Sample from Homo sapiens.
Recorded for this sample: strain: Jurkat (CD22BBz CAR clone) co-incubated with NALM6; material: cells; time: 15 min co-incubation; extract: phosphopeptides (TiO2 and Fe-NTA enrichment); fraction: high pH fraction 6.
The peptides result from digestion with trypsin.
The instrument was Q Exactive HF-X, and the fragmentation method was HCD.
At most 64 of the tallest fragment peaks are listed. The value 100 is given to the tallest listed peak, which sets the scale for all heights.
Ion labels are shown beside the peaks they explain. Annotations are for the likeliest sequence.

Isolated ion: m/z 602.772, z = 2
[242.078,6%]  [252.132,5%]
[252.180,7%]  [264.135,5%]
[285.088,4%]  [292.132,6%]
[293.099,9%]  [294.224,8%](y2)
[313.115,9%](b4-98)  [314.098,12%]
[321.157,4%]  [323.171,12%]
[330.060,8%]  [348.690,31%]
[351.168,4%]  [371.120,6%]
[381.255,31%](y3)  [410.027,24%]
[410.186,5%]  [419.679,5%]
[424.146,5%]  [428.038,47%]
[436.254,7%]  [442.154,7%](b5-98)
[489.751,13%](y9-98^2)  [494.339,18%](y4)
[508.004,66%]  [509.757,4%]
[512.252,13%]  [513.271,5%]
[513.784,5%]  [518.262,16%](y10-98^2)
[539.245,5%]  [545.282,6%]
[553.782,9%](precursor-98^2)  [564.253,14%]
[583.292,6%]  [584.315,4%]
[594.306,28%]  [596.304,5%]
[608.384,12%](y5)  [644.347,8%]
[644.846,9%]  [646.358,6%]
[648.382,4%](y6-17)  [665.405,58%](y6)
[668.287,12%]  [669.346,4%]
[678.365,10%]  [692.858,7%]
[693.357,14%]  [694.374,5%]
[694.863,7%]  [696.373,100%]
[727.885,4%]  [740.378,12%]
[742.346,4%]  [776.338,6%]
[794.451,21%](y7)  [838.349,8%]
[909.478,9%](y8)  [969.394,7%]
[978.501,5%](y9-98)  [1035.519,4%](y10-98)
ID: AGS[+79.9663]DEGNLSLR[+6.0201] (0.99)
Molecular formula: C38[13C]6H76N15O22P
Calculated monoisotopic mass: 1203.5228 Da
Source protein: Unconventional myosin-XVIIIb (MYO18B, Q8IUG5)
Protein's organism: Homo sapiens
Neutral mass: 1203.529 Da
Residues the ladder does not order: A1-S3, L10-R11